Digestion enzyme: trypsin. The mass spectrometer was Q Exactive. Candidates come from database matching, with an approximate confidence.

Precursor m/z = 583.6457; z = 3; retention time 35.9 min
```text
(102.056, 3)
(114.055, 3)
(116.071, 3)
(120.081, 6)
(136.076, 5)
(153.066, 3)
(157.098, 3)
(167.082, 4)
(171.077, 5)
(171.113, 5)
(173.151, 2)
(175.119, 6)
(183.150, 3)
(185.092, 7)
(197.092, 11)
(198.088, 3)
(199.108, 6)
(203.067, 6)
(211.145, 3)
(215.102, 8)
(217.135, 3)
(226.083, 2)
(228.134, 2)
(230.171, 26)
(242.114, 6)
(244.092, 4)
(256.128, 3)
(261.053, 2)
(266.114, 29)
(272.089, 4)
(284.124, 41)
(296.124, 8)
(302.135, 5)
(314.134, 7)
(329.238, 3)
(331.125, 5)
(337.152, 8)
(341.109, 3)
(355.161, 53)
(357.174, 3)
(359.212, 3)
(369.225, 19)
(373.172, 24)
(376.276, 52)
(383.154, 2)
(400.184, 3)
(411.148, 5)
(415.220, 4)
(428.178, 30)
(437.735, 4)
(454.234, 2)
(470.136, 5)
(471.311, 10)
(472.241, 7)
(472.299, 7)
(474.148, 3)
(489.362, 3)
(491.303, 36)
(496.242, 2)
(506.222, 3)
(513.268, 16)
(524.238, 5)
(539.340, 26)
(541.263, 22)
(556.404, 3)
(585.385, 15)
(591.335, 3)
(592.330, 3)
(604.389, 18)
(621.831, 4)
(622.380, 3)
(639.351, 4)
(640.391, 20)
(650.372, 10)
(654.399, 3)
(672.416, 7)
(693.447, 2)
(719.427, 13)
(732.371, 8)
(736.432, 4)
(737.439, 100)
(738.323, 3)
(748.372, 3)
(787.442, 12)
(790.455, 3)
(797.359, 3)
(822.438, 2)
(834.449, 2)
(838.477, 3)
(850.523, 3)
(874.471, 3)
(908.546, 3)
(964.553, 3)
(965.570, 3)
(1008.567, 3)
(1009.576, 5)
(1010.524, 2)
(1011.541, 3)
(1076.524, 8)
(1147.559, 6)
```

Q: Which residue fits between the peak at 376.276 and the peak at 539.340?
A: Observed difference: 163.064. Matching residue: tyrosine (Y). Residue mass: 163.063.

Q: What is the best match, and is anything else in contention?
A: [Acetyl]-ATSAVPSENLPTYK[TMT6plex]
Certainty: almost certain

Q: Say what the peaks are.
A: 376.276 = y1+, 539.340 = y2+, 640.391 = y3+, 737.439 = y4+, 369.225 = y4++, 850.523 = y5+, 639.351 = y9++, 114.055 = b1+, 215.102 = b2+, 302.135 = b3+, 373.172 = b4+, 472.241 = b5+, 622.380 = y3-H2O+, 719.427 = y4-H2O+, 197.092 = b2-H2O+, 284.124 = b3-H2O+, 355.161 = b4-H2O+, 454.234 = b5-H2O+, 157.098 = PS-CO internal, 167.082 = PS-H2O internal, 171.113 = AV internal, 183.150 = LP-CO internal, 185.092 = PS internal, 199.108 = PT internal, 211.145 = LP internal, 226.083 = EN-H2O internal, 228.134 = NL internal, 244.092 = EN internal, 296.124 = PSE-H2O internal, 314.134 = PSE internal, 331.125 = SEN internal, 357.174 = ENL internal, 428.178 = PSEN internal, 541.263 = PSENL internal, 102.056 = E immonium, 136.076 = Y immonium, 230.171 = whole tag

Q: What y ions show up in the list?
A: y1, y2, y3, y4, y5 and y9.

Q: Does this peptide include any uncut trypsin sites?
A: Missed sites: 0.

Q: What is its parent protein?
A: Ras-related protein M-Ras (Mras, O08989), residues 2 to 15.